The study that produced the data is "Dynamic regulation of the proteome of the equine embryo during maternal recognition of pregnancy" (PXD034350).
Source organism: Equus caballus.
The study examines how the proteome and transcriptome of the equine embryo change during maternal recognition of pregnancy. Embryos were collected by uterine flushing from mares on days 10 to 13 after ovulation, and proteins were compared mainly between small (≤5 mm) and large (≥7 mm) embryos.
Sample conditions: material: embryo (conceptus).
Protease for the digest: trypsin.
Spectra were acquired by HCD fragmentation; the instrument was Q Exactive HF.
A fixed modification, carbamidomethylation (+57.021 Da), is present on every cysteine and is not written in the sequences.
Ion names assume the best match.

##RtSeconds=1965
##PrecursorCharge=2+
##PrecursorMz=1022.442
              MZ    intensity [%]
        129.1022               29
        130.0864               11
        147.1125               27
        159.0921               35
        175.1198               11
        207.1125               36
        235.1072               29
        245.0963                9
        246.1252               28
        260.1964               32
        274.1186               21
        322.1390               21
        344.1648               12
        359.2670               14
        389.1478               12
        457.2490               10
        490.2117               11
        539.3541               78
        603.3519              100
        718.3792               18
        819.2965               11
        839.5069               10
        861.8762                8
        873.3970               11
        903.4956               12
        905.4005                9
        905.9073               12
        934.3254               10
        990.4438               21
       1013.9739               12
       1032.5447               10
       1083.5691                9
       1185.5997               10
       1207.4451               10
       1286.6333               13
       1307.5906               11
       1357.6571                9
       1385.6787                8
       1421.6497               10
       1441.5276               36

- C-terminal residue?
  Lysine, K.

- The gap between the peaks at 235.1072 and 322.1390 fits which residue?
  The gap equals 87.0318 and corresponds to serine (S), which has a residue mass of 87.0320.

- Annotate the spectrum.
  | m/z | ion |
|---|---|
| 129.1022 | y(1)-H2O |
| 130.0864 | y(1)-NH3 |
| 147.1125 | y(1) |
| 159.0921 | imm(W) |
| 207.1125 | a(2) |
| 235.1072 | b(2) |
| 245.0963 | internal PM[+15.9949] |
| 246.1252 | internal SW-CO |
| 260.1964 | y(2) |
| 274.1186 | internal SW |
| 322.1390 | b(3) |
| 344.1648 | internal PM[+15.9949]V |
| 359.2670 | y(3) |
| 389.1478 | internal SWD |
| 457.2490 | internal PM[+15.9949]VL |
| 490.2117 | b(4)-H2O |
| 539.3541 | y(5)-CH4SO |
| 603.3519 | y(5) |
| 718.3792 | y(6) |
| 861.8762 | y(14)(2+) |
| 903.4956 | y(8) |
| 990.4438 | p-CH4SO(2+) |
| 1032.5447 | y(9) |
| 1083.5691 | y(10)-CH4SO |
| 1307.5906 | y(11) |
| 1421.6497 | y(12) |
| 1441.5276 | b(12) |

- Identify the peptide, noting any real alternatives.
  1. SFSWDNCDEGKDPM[+15.9949]VLK, 0.99

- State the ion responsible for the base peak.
  That peak, m/z 603.3519, is y(5): the last 5 residues (PMVLK), charge 1+.

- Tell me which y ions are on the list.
  y1, y2, y3, y5, y6, y8, y9, y11, y12 and y14.